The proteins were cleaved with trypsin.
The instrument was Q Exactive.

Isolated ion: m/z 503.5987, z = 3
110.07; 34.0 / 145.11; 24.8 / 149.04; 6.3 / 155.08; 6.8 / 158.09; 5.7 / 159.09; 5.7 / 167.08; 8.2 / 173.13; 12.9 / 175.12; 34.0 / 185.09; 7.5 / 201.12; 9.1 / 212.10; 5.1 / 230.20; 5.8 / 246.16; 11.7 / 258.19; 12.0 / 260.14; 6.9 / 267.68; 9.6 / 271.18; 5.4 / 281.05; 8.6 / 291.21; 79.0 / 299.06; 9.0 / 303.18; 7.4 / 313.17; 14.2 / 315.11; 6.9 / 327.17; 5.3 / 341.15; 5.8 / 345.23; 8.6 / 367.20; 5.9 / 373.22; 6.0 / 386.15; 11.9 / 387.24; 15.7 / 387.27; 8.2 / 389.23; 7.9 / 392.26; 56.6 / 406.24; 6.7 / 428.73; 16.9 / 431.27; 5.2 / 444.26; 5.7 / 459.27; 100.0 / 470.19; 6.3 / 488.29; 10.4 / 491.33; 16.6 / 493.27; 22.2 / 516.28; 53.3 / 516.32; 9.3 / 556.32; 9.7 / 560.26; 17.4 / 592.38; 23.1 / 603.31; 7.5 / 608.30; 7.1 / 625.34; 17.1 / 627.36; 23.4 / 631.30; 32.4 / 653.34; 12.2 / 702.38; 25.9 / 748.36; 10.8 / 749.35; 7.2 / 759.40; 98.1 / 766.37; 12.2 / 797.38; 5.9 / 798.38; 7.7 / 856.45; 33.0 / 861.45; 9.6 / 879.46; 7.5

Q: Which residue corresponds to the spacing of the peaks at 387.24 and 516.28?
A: The distance between the peaks is 129.04, which fits the residue mass of glutamate (E), 129.04.

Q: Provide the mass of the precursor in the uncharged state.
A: 1507.774 Da, which is the difference m/z − 1.00728 multiplied by 3.

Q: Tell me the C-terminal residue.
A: The residue is arginine (R).

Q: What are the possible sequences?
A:
  [iTRAQ4plex]-LEEHPGGEEVLR, probability 99%

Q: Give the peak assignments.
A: 110.07 [Imm-H] | 145.11 [tag ion] | 158.09 [y(1)-NH3] | 175.12 [y(1)] | 212.10 [int PGG] | 230.20 [a(1)] | 258.19 [b(1)] | 271.18 [y(2)-NH3] | 327.17 [b(4)^2] | 341.15 [int PGGE] | 387.24 [b(2)] | 387.27 [y(3)] | 428.73 [y(8)^2] | 470.19 [int PGGEE] | 488.29 [a(3)] | 516.28 [b(3)] | 516.32 [y(4)] | 625.34 [a(4)] | 653.34 [b(4)] | 702.38 [y(6)] | 759.40 [y(7)] | 856.45 [y(8)]